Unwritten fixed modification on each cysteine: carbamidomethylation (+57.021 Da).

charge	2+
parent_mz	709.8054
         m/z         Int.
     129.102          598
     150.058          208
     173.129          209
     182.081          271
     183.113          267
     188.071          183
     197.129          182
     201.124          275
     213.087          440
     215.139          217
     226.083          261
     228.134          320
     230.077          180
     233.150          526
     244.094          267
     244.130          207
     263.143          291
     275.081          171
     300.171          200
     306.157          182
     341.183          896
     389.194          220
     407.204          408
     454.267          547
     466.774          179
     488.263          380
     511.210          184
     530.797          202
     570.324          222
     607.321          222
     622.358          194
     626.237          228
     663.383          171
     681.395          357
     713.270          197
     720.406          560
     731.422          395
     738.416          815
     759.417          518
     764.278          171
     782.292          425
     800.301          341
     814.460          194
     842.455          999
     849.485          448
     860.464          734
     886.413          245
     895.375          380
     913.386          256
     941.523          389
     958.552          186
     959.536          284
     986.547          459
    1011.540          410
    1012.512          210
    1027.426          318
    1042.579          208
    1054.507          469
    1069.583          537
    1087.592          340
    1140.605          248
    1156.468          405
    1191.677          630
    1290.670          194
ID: NCVHDSSINELM
Match confidence: 0.99
Competing matches: none
PTMs: only the fixed ones | Calculated mass: 1417.5966 Da | Error: -0.2 ppm | Cleavages seen: 9 of 11 | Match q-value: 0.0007 | Protein's organism: Caenorhabditis elegans | Precursor neutral mass: 1417.596 Da
Fragment annotation: b(7)-H2O at 782.292; b(10) at 1156.468; b(8)-H2O at 895.375; b(7) at 800.301; b(9) at 1027.426; y(2) at 263.143; b(8) at 913.386; b(5) at 626.237; y(1) at 150.058; b(6) at 713.270; b(4) at 511.210; b(2) at 275.081

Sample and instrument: Organism(s): Caenorhabditis elegans. Sample details: strain: syp-4::ha(ie29); gfp::cosa-1(meIs8); genotype: HA-tagged SYP-4, GFP-tagged COSA-1; material: meiotic nuclei from germline; time: young adult (48 hours after L1); medium: peptone-enriched nematode growth medium with E. coli OP50; treatment: bait: anti-HA antibody (SYP-4::HA); extract: anti-HA immunoprecipitation, in-gel digestion. Digestion protease: chymotrypsin.